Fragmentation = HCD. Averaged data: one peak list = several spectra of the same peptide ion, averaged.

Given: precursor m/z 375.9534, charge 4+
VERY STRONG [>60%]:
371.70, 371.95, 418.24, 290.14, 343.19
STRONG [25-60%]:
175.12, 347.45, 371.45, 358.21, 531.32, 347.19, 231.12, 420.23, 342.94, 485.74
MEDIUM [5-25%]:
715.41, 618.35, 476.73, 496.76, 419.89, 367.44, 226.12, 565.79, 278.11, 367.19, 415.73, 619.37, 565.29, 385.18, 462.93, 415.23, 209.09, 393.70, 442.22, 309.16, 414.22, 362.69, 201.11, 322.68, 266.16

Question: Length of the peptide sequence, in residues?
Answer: 12 residues long.

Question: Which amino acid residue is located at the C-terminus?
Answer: R, arginine.

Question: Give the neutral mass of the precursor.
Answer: Result 1499.784 Da; calc: (m/z − 1.00728) × 4.

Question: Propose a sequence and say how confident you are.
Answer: DKKHYNPSLKDR (near certain, 99%)

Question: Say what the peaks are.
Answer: y1 (175.12), y3-17^2 (201.11), b2-18 (226.12), y4^2 (266.16), internal YN (278.11), y2 (290.14), y11^4 (347.19), y11^4 isotope (347.45), y6^2 (358.21), prec-18^4 (371.45), prec-17^4 (371.70), prec-17^4 isotope (371.95), b6-17^2 (385.18), b6^2 (393.70), y7^2 (415.23), y3 (418.24), y10^3 (419.89), b7^2 (442.22), b8-18^2 (476.73), b8^2 (485.74), y8^2 (496.76), y4 (531.32), y9^2 (565.29), y5 (618.35), y6 (715.41)